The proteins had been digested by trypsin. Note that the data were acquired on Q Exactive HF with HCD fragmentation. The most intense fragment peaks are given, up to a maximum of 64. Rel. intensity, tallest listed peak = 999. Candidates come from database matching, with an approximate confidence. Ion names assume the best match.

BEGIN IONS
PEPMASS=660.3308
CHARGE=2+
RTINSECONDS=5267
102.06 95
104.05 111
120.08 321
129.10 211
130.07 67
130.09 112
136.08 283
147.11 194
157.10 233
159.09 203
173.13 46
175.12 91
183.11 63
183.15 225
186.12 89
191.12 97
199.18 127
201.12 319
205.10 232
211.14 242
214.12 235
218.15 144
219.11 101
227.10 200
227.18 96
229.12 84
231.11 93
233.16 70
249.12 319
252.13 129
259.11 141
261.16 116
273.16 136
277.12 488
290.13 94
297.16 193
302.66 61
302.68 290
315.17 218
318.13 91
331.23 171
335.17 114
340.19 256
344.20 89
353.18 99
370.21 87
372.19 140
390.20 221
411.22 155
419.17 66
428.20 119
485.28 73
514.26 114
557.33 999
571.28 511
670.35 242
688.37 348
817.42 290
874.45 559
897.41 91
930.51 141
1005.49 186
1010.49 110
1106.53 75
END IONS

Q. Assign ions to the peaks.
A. 102.06 [Imm-E] | 104.05 [Imm-M] | 129.10 [y1-H2O] | 130.09 [y1-NH3] | 147.11 [y1] | 159.09 [Imm-W] | 186.12 [a3] | 201.12 [y2-NH3] | 214.12 [b3] | 218.15 [y2] | 297.16 [b4-H2O] | 315.17 [b4] | 331.23 [y3] | 340.19 [internal-PEI] | 411.22 [internal-PEIA] | 419.17 [internal-TMW] | 428.20 [b5-H2O] | 557.33 [y5] | 670.35 [y6-H2O] | 688.37 [y6] | 874.45 [y7] | 1005.49 [y8] | 1106.53 [y9]

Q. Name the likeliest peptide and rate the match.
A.
  GGVTMWMPEIAK, probability 99%

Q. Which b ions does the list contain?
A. b3 and b4.

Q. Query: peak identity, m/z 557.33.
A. m/z 557.33 is identified as y5, representing the last 5 residues (PEIAK), charge 1+.

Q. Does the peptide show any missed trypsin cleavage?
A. There are none.

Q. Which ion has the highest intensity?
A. You are looking at y5 at m/z 557.33, which corresponds to the last 5 residues (PEIAK), charge 1+.